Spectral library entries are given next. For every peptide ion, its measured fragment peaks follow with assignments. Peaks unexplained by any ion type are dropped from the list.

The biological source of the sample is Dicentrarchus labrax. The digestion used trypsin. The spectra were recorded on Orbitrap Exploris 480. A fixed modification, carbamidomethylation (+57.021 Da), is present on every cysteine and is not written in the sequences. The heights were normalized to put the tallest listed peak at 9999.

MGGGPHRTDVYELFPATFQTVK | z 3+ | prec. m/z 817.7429
	120.081  2633 imm F
	129.102  1373 y1-H2O
	136.076  2170 imm Y
	141.102  520 int PA-CO
	147.113  921 y1
	169.097  617 int PA
	270.145  437 int PAT
	293.113  538 int YE
	437.248  440 y8-H2O^2+
	446.252  2239 y8^2+
	455.202  2422 b9^2+
	475.290  448 y4
	504.737  2105 b10^2+
	519.785  404 y9^2+
	545.275  763 int PATFQ
	586.270  2319 b11^2+
	622.363  579 y5
	646.322  526 int PATFQT
	650.791  9956 b12^2+
	693.333  907 b7
	707.333  3342 b13^2+
	723.403  1224 y6
	780.867  666 b14^2+
	794.441  1442 y7
	873.489  477 y8-H2O
	874.477  439 y8-NH3
	891.494  9999 y8
	909.402  999 b9
	1008.471  1332 b10
	1038.562  2157 y9
	1151.648  702 y10
	1171.524  520 b11
	1280.680  422 y11
	1300.577  2096 b12
	1413.661  1404 b13
	1532.726  627 a14
	1560.734  1145 b14
P(correct): 0.99

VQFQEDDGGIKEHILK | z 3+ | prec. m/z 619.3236
	120.081  9960 imm F
	129.102  5297 y1-H2O
	130.086  1795 y1-NH3
	143.118  3183 int GI-CO
	147.113  4409 y1
	171.113  3366 int GI
	200.140  1271 a2
	211.108  4204 b2-NH3
	228.134  9999 b2
	248.138  2202 int QF-CO
	260.197  4240 y2
	276.135  4511 int QF
	375.237  3454 y6-H2O^2+
	497.806  1427 y9^2+
	555.316  5864 y10^2+
	677.354  3225 y12^2+
	732.381  1905 y13-H2O^2+
	732.873  3698 y13-NH3^2+
	741.383  2215 y13^2+
	814.917  8681 y14^2+
	870.436  2915 y15-NH3^2+
	994.608  2368 y9
	1109.640  1360 y10
	1224.656  1838 y11
	1353.701  3083 y12
P(correct): 0.99

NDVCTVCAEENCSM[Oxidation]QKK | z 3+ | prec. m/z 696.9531
	129.102  877 y1-H2O
	133.043  2241 imm C(cam)
	147.113  788 y1
	173.128  883 int TV-CO
	201.124  371 int TV
	202.082  3381 a2
	212.067  545 b2-H2O
	213.050  663 b2-NH3
	230.077  9999 b2
	232.076  732 int CA
	234.090  567 int CT-CO
	244.075  1334 int CT-H2O
	260.106  1083 int VC
	262.086  1482 int CT
	275.208  695 y2
	301.151  453 a3
	311.136  685 b3-H2O
	312.118  778 b3-NH3
	329.145  4167 b3
	550.301  417 y4
	585.246  548 y9^2+
	620.768  637 y10^2+
	637.340  779 y5
	668.786  1433 y11-CH4SO^2+
	692.276  696 y11-NH3^2+
	700.785  2898 y11^2+
	718.316  786 y12-CH4SO^2+
	750.319  1777 y12^2+
	768.843  954 y13-CH4SO^2+
	797.368  771 y6
	800.843  2053 y13^2+
	847.412  488 y7-CH4SO
	848.860  1793 y14-CH4SO^2+
	871.844  562 y14-H2O^2+
	872.346  810 y14-NH3^2+
	880.859  3215 y14^2+
	898.392  424 y15-CH4SO^2+
	911.406  1313 y7
	930.392  817 y15^2+
	1040.446  1678 y8
	1169.488  1455 y9
	1240.530  1885 y10
	1336.563  1255 y11-CH4SO
	1400.558  2121 y11
	1499.623  523 y12
P(correct): 0.99

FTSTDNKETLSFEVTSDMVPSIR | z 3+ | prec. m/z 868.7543
	120.081  8854 imm F
	175.119  3901 y1
	221.128  1953 a2
	249.124  2009 b2
	472.287  9999 y4
	571.357  2820 y5
	677.317  1316 b12-H2O^2+
	702.400  3236 y6
	750.852  1455 b13^2+
	817.422  4203 y7
	904.455  6380 y8
	1005.504  9126 y9
	1104.580  2554 y10
	1137.550  1679 b10
	1206.556  1498 b11-H2O
	1224.580  1465 b11
P(correct): 0.99

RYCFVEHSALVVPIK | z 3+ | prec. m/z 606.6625
	120.081  5357 imm F
	129.102  9999 y1-H2O
	130.086  5229 y1-NH3
	133.043  784 imm C(cam)
	136.076  4770 imm Y
	147.113  9305 y1
	183.149  1963 int PI-CO
	211.144  1147 int PI
	225.099  730 int HS
	260.197  1534 y2
	357.250  4263 y3
	371.230  678 int SALV
	456.320  776 y4
	496.725  1908 b7^2+
	540.239  2757 b8^2+
	566.753  3220 b9-H2O^2+
	575.759  5131 b9^2+
	600.661  1059 p-H2O^3+
	623.297  743 b10-H2O^2+
	623.799  912 b10-H2O^2+ isotope
	627.271  799 b4
	632.301  8457 b10^2+
	672.838  808 b11-H2O^2+
	681.836  5111 b11^2+
	726.334  1157 b5
	731.373  1830 b12^2+
	739.510  763 y7
	826.549  879 y8
	855.378  3861 b6
P(correct): 0.99